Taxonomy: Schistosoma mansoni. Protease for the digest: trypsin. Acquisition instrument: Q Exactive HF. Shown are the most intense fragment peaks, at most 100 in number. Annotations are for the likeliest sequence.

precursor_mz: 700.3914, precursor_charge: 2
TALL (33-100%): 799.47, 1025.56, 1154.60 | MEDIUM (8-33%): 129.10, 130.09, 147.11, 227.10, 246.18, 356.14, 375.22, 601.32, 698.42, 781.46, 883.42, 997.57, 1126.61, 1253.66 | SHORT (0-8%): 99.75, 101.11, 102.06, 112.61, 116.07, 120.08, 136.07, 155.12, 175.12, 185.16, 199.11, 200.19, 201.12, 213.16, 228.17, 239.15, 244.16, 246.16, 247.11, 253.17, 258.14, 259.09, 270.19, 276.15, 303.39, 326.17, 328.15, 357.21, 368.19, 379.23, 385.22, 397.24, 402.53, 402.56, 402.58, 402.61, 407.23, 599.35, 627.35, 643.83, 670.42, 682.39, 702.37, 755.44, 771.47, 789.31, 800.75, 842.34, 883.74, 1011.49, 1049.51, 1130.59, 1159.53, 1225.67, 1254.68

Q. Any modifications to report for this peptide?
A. None.

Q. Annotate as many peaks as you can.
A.
147.11  y1
246.18  y2
375.22  y3
601.32  y5
702.37  y6
1130.59  y10
270.19  b2
385.22  b3
599.35  b5
698.42  b6
799.47  b7
1025.56  b9
1154.60  b10
1253.66  b11
129.10  y1-H2O
130.09  y1-NH3
228.17  y2-H2O
357.21  y3-H2O
253.17  b2-NH3
368.19  b3-NH3
781.46  b7-H2O
670.42  a6
771.47  a7
997.57  a9
1126.61  a10
1225.67  a11
199.11  int TP
201.12  int TV
227.10  int PE
259.09  int EE
328.15  int TPE
356.14  int PEE
101.11  Imm-K
102.06  Imm-E

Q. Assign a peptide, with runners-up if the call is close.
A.
1. IRDLTVTPEEVK 0.99